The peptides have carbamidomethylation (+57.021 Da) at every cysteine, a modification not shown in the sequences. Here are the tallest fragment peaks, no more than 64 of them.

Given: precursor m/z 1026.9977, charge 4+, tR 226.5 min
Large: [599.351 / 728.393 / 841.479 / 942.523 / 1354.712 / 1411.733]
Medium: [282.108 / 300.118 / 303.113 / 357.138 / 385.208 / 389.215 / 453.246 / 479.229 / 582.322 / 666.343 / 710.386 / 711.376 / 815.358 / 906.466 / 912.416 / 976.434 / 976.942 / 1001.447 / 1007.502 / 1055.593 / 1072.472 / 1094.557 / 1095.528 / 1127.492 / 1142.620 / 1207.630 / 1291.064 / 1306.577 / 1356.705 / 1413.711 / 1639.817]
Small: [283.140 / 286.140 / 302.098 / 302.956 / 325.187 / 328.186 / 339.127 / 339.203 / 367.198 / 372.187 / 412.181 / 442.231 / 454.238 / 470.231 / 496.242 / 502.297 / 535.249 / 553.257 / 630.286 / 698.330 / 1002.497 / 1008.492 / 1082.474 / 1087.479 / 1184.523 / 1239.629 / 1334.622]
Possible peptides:
1. (ac)-M(ox)EDGKPVWAPHPTDGFQMGNIVDIGPDSLTIEPLNQK - 99%
Mods: acetylation on the N-terminus and oxidation on M1
Mass error: +0.2 ppm
Cleavages seen: 18 of 36
Neutral mass: 4103.962 Da
Order taken from the database: M1-V7, P10-H11, P12-F16, M18-N20, I21-D23, P26-D27, N35-K37
Ion assignments:
389.215: y3
502.297: y4
599.351: y5
728.393: y6
841.479: y7
942.523: y8
1055.593: y9
1142.620: y10
1354.712: y12
1411.733: y13
815.358: b7
1001.447: b8
1072.472: b9
1306.577: b11
912.416: b16^2
976.434: b17^2
1127.492: b20^2
1291.064: b23^2
372.187: y3-NH3
582.322: y5-NH3
710.386: y6-H2O
711.376: y6-NH3
282.108: int(PDS-H2O)
286.140: int(DIG)
300.118: int(PDS)
302.098: int(EDG)
303.113: int(MGN)
325.187: int(PLN)
328.186: int(IVD)
357.138: int(GPDS)
385.208: int(VDIG)
442.231: int(NIVD)
453.246: int(PLNQ)
976.942: b17^2+i

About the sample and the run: Sample: Homo sapiens. The sample: material: cell line; strain: OVSAHO. Proteins were digested with trypsin. Fragmentation = HCD.